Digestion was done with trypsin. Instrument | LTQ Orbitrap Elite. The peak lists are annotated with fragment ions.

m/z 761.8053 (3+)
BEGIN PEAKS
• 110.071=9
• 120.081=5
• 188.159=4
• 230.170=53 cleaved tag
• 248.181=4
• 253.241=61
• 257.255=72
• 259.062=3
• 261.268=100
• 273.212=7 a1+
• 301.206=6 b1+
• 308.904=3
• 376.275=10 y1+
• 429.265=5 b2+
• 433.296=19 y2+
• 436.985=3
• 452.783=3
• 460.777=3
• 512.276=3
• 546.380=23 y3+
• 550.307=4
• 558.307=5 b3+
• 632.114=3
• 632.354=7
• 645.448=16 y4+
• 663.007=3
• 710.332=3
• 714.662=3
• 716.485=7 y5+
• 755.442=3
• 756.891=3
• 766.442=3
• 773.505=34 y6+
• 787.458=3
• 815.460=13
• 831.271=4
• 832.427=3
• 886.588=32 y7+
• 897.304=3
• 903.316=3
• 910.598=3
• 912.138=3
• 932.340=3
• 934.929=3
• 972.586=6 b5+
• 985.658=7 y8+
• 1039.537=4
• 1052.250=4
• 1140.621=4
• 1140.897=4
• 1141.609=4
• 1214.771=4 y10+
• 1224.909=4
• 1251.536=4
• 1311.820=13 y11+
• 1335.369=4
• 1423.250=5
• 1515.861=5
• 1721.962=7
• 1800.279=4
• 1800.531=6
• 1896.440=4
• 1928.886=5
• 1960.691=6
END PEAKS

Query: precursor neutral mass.
Computed: 2282.394 Da. Method: (m/z − 1.00728) × 3.

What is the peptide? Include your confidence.
[TMT6plex]-AQEGK[TMT6plex]PTQVLGAVIGK[TMT6plex] [high, 99%]

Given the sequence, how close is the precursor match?
The mass error is +0.4 ppm, as the calculated m/z is 761.8050.

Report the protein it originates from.
COP9 signalosome complex subunit 6 (MGAL_10B013693, A0A8B6CPB5), residues 50 to 65.

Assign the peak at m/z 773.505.
Assignment for m/z 773.505: y6+, i.e. the last 6 residues (GAVIGK), charge 1+.